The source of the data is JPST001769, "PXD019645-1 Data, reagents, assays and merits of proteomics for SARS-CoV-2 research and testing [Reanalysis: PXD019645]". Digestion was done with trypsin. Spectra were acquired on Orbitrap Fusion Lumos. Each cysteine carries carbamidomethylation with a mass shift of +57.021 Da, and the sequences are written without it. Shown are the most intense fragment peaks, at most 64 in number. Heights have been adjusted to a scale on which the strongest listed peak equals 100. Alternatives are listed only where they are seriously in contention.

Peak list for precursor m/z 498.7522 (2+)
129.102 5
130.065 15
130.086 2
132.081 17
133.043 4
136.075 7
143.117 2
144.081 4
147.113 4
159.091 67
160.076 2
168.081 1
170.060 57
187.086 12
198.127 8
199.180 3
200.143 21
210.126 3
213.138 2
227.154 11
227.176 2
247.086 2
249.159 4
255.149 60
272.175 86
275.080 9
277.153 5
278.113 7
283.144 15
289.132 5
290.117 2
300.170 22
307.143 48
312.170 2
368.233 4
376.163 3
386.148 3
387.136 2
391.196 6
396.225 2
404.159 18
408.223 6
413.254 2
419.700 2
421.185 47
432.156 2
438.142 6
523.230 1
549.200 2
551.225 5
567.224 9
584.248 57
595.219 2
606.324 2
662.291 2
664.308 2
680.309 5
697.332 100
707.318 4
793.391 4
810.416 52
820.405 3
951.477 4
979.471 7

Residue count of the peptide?
Residues: 7.

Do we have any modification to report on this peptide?
The answer is no.

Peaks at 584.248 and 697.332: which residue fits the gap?
The step is 113.084; leucine or isoleucine (L/I) has residue mass 113.084 and matches it.

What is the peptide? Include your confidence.
WLLYNCK, probability 99%

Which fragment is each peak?
y5 (697.332) | a2 (272.175) | immonium W (159.091) | y4 (584.248) | y6 (810.416) | y2 (307.143) | y3 (421.185) | b2 (300.170) | y3-NH3 (404.159) | int(NC) (275.080) | y4-NH3 (567.224) | immonium Y (136.075) | int(YN) (278.113) | int(LYN) (391.196) | int(YNC) (438.142) | y1-H2O (129.102) | y5-NH3 (680.309) | y2-H2O (289.132) | int(LY) (277.153) | int(LYNC) (551.225) | int(LY-CO) (249.159) | y1 (147.113) | y6-NH3 (793.391) | immonium C(cam) (133.043) | int(LL-CO) (199.180) | int(LL) (227.176) | int(NC-CO) (247.086) | y1-NH3 (130.086) | y2-NH3 (290.117) | b3 (413.254)

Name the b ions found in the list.
b2 and b3.

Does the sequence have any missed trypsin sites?
None present.